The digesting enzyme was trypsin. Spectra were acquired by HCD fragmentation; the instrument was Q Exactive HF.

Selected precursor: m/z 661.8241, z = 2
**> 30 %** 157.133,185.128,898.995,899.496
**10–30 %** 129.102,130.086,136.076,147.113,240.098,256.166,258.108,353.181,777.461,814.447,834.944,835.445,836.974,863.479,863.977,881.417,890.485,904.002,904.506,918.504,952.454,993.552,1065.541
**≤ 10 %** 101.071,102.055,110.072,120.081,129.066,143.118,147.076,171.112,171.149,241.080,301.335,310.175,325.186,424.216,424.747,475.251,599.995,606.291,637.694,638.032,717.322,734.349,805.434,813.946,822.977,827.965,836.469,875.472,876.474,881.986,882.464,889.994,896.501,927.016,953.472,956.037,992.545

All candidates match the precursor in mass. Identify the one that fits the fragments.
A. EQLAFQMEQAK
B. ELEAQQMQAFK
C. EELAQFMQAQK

A, EQLAFQMEQAK. Matched b and y ions: 8 for A, 1 for B and 1 for C.

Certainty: 0.99
Fragment matches:
101.071,imm(Q)
102.055,a1
120.081,imm(F)
129.102,y1-H2O
130.086,y1-NH3
147.113,y1
240.098,b2-H2O
241.080,b2-NH3
258.108,b2
353.181,b3-H2O
424.216,b4-H2O
475.251,y4
606.291,y5
717.322,y6-NH3
734.349,y6
881.417,y7
952.454,y8
1065.541,y9